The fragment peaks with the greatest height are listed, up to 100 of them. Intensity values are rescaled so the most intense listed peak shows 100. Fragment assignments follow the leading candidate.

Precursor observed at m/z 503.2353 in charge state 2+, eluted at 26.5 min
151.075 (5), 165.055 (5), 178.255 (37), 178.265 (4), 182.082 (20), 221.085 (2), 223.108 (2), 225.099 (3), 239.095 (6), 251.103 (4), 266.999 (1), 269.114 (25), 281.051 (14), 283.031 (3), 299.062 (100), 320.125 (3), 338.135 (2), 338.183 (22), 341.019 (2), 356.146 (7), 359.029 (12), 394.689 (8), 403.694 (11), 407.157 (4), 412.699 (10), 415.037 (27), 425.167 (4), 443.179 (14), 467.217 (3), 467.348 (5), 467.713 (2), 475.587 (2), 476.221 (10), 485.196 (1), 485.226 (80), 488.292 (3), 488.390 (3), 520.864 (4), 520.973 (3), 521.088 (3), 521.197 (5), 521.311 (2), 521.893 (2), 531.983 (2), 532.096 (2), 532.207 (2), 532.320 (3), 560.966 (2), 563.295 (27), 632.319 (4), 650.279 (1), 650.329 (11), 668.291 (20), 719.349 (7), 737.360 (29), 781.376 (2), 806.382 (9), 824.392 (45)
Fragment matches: 182.082 y1 +Y, 269.114 y2 +S, 356.146 y3 +S, 443.179 y4 +S, 668.291 y6 +PQ, 781.376 y7 +I, 225.099 b2 +SH, 338.183 b3 +I, 563.295 b5 +PQ, 650.329 b6 +S, 737.360 b7 +S, 824.392 b8 +S, 412.699 b8^2+, 251.103 y2-H2O, 338.135 y3-H2O, 425.167 y4-H2O, 650.279 y6-H2O, 632.319 b6-H2O, 719.349 b7-H2O, 806.382 b8-H2O, 403.694 b8-H2O^2+
Candidates, best first: {"SHIPQSSSY": "99%"}
Elemental formula: C43H64N12O16
Calculated mass: 1004.4563 Da
Share of listed intensity explained: 43%
Bonds covered: 6 of 8
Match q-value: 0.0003

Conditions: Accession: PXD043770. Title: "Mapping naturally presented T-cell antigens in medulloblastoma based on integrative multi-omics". Taxon: Homo sapiens. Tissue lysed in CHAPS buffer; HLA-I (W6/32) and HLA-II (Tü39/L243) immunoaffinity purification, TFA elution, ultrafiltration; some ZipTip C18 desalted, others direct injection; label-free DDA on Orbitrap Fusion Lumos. The sample: material: brain tumor tissue; clinical group: medulloblastoma; extract: HLA class I immunoprecipitation (W6/32). Sample preparation did not include digestion with a protease. Peptides were fragmented with CID and the spectra were recorded on Orbitrap Fusion Lumos.